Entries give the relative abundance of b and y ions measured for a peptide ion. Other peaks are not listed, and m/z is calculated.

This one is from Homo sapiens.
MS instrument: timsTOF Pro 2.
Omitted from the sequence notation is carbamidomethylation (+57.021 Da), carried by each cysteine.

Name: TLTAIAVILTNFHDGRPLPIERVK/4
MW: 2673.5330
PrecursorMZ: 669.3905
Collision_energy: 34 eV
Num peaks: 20
215.139 509 b2
316.187 462 b3
387.224 494 b4
500.308 209 b5
531.325 316 y4
582.864 442 y10++
640.378 560 y11++
741.462 308 y6
782.441 786 y13++
783.497 269 b8
839.463 355 y14++
889.987 103 y15++
946.529 726 y16++
951.599 348 y8
1003.071 434 y17++
1052.605 501 y18++
1088.124 999 y19++
1144.666 336 y20++
1164.721 209 y10
1180.184 91 y21++

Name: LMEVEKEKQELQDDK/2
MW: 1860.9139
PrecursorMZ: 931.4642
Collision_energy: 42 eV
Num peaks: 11
262.140 679 y2
374.174 573 b3
377.167 999 y3
505.225 843 y4
618.309 369 y5
859.423 909 b7
875.411 761 y7
987.518 696 b8
1260.643 221 y10
1389.686 475 y11
1600.789 606 b13

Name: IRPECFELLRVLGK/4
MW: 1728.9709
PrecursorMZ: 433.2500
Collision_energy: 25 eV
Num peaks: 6
270.192 999 b2
399.782 852 y7++
496.288 170 b4
656.318 546 b5
685.472 611 y6
927.599 353 y8

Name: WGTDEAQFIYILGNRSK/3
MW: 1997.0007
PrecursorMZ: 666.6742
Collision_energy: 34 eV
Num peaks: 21
337.701 514 y6++
390.246 226 y3
394.243 285 y7++
460.183 314 b4
561.310 999 y5
605.851 436 y10++
669.880 298 y11++
674.394 514 y6
705.399 328 y12++
769.920 305 y13++
787.478 233 y7
788.321 354 b7
827.433 341 y14++
877.957 203 y15++
906.468 256 y16++
935.389 180 b8
950.542 400 y8
1048.473 197 b9
1063.626 242 y9
1210.694 151 y10
1409.790 108 y12

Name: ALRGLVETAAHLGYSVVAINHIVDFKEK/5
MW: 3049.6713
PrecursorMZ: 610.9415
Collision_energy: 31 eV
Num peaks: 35
276.155 540 y2
276.163 525 y4++
305.705 424 b6++
404.250 469 y3
456.269 626 b9++
491.788 696 b10++
508.282 479 y8++
511.335 257 b5
551.319 616 y4
560.317 490 b11++
565.304 535 y9++
610.404 666 b6
616.859 444 b12++
621.846 726 y10++
645.370 827 b13++
657.364 131 y11++
666.346 227 y5
706.898 999 y12++
726.902 600 b14++
739.446 328 b7
756.433 631 y13++
765.414 197 y6
770.418 913 b15++
799.949 474 y14++
819.952 540 b16++
840.494 187 b8
869.486 434 b17++
878.498 454 y7
982.568 459 b10
1015.557 787 y8
1119.627 303 b11
1129.600 741 y9
1270.679 313 y23++
1313.721 444 y11
1355.732 449 y25++

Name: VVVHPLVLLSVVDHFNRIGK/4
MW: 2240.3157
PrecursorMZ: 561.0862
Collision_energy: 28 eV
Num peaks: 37
266.666 122 b5++
317.218 53 y3
323.208 171 b6++
372.742 176 b7++
429.284 82 b8++
435.271 260 b4
436.248 206 y7++
473.319 80 y4
485.826 84 b9++
493.762 311 y8++
529.342 120 b10++
532.324 158 b5
543.296 313 y9++
587.362 99 y5
592.830 364 y10++
636.346 999 y11++
645.408 596 b6
692.888 841 y12++
734.431 322 y6
744.477 910 b7
749.430 472 y13++
754.453 106 b14++
798.965 291 y14++
855.507 123 y15++
857.561 661 b8
871.490 203 y7
904.033 919 y16++
970.645 102 b9
972.562 111 y17++
986.517 158 y8
1022.097 87 y18++
1057.677 42 b10
1085.585 136 y9
1184.653 76 y10
1271.686 62 y11
1384.770 47 y12
1497.854 35 y13

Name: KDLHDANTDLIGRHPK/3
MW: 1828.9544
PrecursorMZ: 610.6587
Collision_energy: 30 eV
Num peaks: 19
354.219 520 y6++
357.213 721 b3
381.224 465 y3
410.761 76 y7++
448.217 721 b8++
505.731 548 b9++
537.326 326 y4
594.347 389 y5
609.299 784 b5
611.339 999 y11++
618.815 700 b11++
668.852 680 y12++
707.431 493 y6
725.376 736 b13++
793.905 763 b14++
793.924 715 y14++
820.515 416 y7
851.437 763 y15++
1036.590 153 y9